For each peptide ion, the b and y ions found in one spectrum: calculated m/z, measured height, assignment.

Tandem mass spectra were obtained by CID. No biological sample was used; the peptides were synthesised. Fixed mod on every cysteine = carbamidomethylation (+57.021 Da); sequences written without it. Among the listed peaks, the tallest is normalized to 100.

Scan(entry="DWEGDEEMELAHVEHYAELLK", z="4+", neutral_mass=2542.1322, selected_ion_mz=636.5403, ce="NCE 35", ions=[
    (187.144, 4, "y3++"),
    (260.197, 1, "y2"),
    (287.184, 1, "y5++"),
    (291.832, 1, "y7+++"),
    (302.114, 100, "b2"),
    (373.281, 3, "y3"),
    (413.556, 11, "y10+++"),
    (431.156, 34, "b3"),
    (474.930, 4, "y12+++"),
    (488.178, 4, "b4"),
    (502.324, 3, "y4"),
    (517.944, 3, "y13+++"),
    (551.301, 3, "y9++"),
    (573.361, 6, "y5"),
    (603.205, 11, "b5"),
    (603.246, 11, "b15+++"),
    (619.830, 11, "y10++"),
    (655.349, 9, "y11++"),
    (657.600, 1, "b16+++"),
    (681.279, 3, "b17+++"),
    (711.891, 16, "y12++"),
    (721.780, 2, "b12++"),
    (724.293, 3, "b18+++"),
    (732.247, 3, "b6"),
    (736.424, 29, "y6"),
    (761.988, 3, "b19+++"),
    (771.314, 3, "b13++"),
    (776.412, 53, "y13++"),
    (799.683, 7, "b20+++"),
    (835.836, 3, "b14++"),
    (841.932, 28, "y14++"),
    (861.290, 6, "b7"),
    (873.483, 4, "y7"),
    (904.365, 2, "b15++"),
    (906.453, 26, "y15++"),
    (970.975, 11, "y16++"),
    (992.330, 4, "b8"),
    (1002.525, 2, "y8"),
    (1021.415, 1, "b17++"),
    (1028.488, 6, "y17++"),
    (1056.999, 2, "y18++"),
    (1085.937, 3, "b18++"),
    (1101.594, 1, "y9"),
    (1121.373, 2, "b9"),
    (1121.520, 2, "y19++"),
    (1142.479, 3, "b19++"),
    (1238.653, 1, "y10"),
    (1305.494, 1, "b11")
])

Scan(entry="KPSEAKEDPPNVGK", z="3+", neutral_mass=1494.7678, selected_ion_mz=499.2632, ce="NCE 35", ions=[
    (147.113, 3, "y1"),
    (157.097, 1, "b3++"),
    (204.134, 1, "y2"),
    (209.126, 1, "y4++"),
    (226.155, 2, "b2"),
    (257.137, 1, "b5++"),
    (303.203, 2, "y3"),
    (306.179, 4, "y6++"),
    (313.187, 1, "b3"),
    (321.184, 1, "b6++"),
    (363.693, 10, "y7++"),
    (385.706, 8, "b7++"),
    (417.246, 3, "y4"),
    (428.214, 4, "y8++"),
    (442.230, 8, "b4"),
    (443.219, 23, "b8++"),
    (491.746, 2, "b9++"),
    (513.267, 2, "b5"),
    (514.298, 4, "y5"),
    (527.780, 1, "y10++"),
    (540.272, 1, "b10++"),
    (592.301, 1, "y11++"),
    (597.293, 3, "b11++"),
    (611.351, 19, "y6"),
    (635.817, 3, "y12++"),
    (641.362, 13, "b6"),
    (646.828, 3, "b12++"),
    (675.338, 100, "b13++"),
    (684.344, 32, "y13++"),
    (726.378, 1, "y7"),
    (770.404, 4, "b7"),
    (855.421, 1, "y8"),
    (885.431, 2, "b8"),
    (982.484, 2, "b9"),
    (983.516, 1, "y9"),
    (1054.553, 1, "y10"),
    (1183.595, 1, "y11")
])

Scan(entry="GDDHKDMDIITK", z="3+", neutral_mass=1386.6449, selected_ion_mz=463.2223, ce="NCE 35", ions=[
    (147.113, 19, "y1"),
    (173.056, 20, "b2"),
    (181.126, 3, "y3++"),
    (213.074, 5, "b4++"),
    (237.668, 8, "y4++"),
    (248.160, 43, "y2"),
    (277.122, 2, "b5++"),
    (288.083, 13, "b3"),
    (295.181, 5, "y5++"),
    (334.635, 22, "b6++"),
    (360.702, 14, "y6++"),
    (361.245, 52, "y3"),
    (400.156, 55, "b7++"),
    (425.142, 30, "b4"),
    (474.329, 57, "y4"),
    (482.263, 29, "y8++"),
    (514.211, 55, "b9++"),
    (550.792, 100, "y9++"),
    (553.237, 27, "b5"),
    (570.753, 29, "b10++"),
    (589.356, 56, "y5"),
    (608.306, 86, "y10++"),
    (621.277, 41, "b11++"),
    (665.819, 23, "y11++"),
    (668.263, 8, "b6"),
    (720.396, 27, "y6"),
    (799.304, 7, "b7"),
    (835.423, 8, "y7"),
    (914.331, 3, "b8"),
    (963.518, 2, "y8"),
    (1027.415, 11, "b9"),
    (1140.499, 1, "b10")
])

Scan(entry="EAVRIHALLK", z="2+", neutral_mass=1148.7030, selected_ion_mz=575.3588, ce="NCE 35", ions=[
    (201.087, 3, "b2"),
    (260.197, 23, "y2"),
    (285.174, 2, "b5++"),
    (291.192, 1, "y5++"),
    (300.155, 7, "b3"),
    (353.703, 7, "b6++"),
    (373.281, 18, "y3"),
    (389.222, 69, "b7++"),
    (444.318, 21, "y4"),
    (445.764, 100, "b8++"),
    (456.257, 10, "b4"),
    (475.319, 10, "y8++"),
    (502.306, 77, "b9++"),
    (569.341, 13, "b5"),
    (581.377, 5, "y5"),
    (694.461, 10, "y6"),
    (706.399, 24, "b6"),
    (777.437, 25, "b7"),
    (850.562, 14, "y7"),
    (890.521, 81, "b8"),
    (949.631, 2, "y8"),
    (1003.605, 75, "b9"),
    (1020.668, 33, "y9")
])

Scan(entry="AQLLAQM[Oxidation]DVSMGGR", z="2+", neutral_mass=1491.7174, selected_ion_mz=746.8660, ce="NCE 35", ions=[
    (232.140, 3, "y2"),
    (289.162, 15, "y3"),
    (313.187, 29, "b3"),
    (361.169, 1, "y7++"),
    (420.202, 21, "y4"),
    (426.271, 16, "b4"),
    (497.308, 18, "b5"),
    (498.716, 3, "y9++"),
    (507.234, 79, "y5"),
    (534.234, 4, "y10++"),
    (590.776, 12, "y11++"),
    (606.303, 16, "y6"),
    (625.367, 58, "b6"),
    (647.318, 64, "y12++"),
    (711.347, 14, "y13++"),
    (721.330, 22, "y7"),
    (772.402, 10, "b7"),
    (868.365, 32, "y8"),
    (887.429, 11, "b8"),
    (986.498, 44, "b9"),
    (996.424, 55, "y9"),
    (1067.461, 100, "y10"),
    (1073.530, 13, "b10"),
    (1180.545, 49, "y11"),
    (1204.570, 16, "b11"),
    (1261.592, 8, "b12"),
    (1293.629, 17, "y12"),
    (1318.613, 4, "b13")
])

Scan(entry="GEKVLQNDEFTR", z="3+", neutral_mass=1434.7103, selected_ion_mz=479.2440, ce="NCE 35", ions=[
    (158.087, 1, "b3++"),
    (175.119, 5, "y1"),
    (187.071, 11, "b2"),
    (212.121, 3, "y3++"),
    (264.163, 1, "b5++"),
    (276.167, 21, "y2"),
    (315.166, 5, "b3"),
    (328.192, 19, "b6++"),
    (334.156, 5, "y5++"),
    (385.214, 20, "b7++"),
    (414.235, 10, "b4"),
    (423.235, 100, "y3"),
    (442.727, 64, "b8++"),
    (455.207, 44, "y7++"),
    (507.249, 51, "b9++"),
    (511.749, 15, "y8++"),
    (527.319, 32, "b5"),
    (552.278, 54, "y4"),
    (561.283, 14, "y9++"),
    (580.783, 8, "b10++"),
    (625.330, 68, "y10++"),
    (631.307, 5, "b11++"),
    (655.377, 23, "b6"),
    (667.305, 24, "y5"),
    (689.852, 2, "y11++"),
    (769.420, 4, "b7"),
    (781.348, 29, "y6"),
    (884.447, 5, "b8"),
    (909.406, 1, "y7"),
    (1013.490, 1, "b9"),
    (1022.490, 1, "y8"),
    (1121.559, 1, "y9")
])